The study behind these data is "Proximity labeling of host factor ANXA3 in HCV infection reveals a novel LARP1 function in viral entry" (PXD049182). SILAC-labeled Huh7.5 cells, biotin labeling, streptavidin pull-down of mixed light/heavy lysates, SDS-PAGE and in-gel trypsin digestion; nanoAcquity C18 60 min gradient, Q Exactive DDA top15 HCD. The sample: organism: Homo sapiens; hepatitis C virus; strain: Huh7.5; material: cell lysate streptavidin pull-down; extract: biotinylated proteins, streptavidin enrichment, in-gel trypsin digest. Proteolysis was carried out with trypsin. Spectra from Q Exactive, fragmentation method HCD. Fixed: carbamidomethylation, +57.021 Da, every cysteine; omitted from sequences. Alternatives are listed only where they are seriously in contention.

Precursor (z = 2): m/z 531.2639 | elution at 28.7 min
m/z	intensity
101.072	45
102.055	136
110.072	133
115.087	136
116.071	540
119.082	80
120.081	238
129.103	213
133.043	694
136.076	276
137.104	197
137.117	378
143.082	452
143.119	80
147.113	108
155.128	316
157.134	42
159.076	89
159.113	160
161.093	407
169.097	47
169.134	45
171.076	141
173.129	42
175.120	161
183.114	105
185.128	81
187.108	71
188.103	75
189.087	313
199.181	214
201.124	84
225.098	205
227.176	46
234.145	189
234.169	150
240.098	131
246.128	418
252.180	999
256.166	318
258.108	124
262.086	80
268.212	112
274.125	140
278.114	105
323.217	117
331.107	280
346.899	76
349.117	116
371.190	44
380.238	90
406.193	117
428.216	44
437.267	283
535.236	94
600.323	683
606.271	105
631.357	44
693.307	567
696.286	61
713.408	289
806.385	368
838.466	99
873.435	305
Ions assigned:
ion	m/z
y1 +K(+8)	155.128
y2 +P	252.180
y3 +A	323.217
y4 +G	380.238
y6 +YG	600.323
y7 +I	713.408
y8 +C	873.435
b2 +ST	189.087
b3 +C	349.117
y1-H2O	137.117
y2-H2O	234.169
b2-H2O	171.076
b3-H2O	331.107
a2	161.093
internal YGG	278.114
imm(C(cam))	133.043
imm(Y)	136.076
Proposed peptide: STCIYGGAPK(+8)
Assignment confidence: 0.99
Could also be: nothing close
Modifications: a heavy SILAC label on K10
Mass error: +2.8 ppm
Explained intensity: 44%
Bonds covered: 7 of 9
Measured neutral mass: 1060.513 Da
Residues whose order the peaks leave open: S1-T2, Y5-G6